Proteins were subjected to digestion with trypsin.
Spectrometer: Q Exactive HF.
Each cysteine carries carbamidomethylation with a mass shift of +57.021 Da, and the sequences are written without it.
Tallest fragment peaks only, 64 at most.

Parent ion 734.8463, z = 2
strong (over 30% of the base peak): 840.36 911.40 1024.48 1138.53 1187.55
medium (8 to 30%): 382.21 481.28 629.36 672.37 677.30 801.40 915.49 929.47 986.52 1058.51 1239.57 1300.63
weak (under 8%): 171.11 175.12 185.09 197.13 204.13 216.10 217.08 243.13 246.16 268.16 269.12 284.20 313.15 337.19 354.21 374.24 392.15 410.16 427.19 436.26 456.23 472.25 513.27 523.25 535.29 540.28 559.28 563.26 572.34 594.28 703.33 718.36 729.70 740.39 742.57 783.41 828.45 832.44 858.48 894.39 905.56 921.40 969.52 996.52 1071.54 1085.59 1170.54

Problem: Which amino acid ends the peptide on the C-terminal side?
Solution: R, that is, arginine.

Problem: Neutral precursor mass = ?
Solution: Subtract 1.00728 from the m/z and multiply the result by 2: 1467.678 Da.

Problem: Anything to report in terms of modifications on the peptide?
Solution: None to report.

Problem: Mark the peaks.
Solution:
y1	175.12
y4	563.26
y5	677.30
y6	840.36
y7	911.40
y8	1024.48
y9	1138.53
y10	1239.57
y7-NH3	894.39
b4-H2O	313.15
b5-H2O	427.19
b6-H2O	540.28
int(TN)	216.10

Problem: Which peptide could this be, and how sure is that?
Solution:
1. GATTNIAYNCLDR (0.99)

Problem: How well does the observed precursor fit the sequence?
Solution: Theory gives m/z 734.8461; the error is then +0.3 ppm.

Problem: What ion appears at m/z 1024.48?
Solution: Identity of m/z 1024.48: y8 - the last 8 residues (IAYNCLDR), charge 1+.

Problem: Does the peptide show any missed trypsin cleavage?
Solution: None were missed.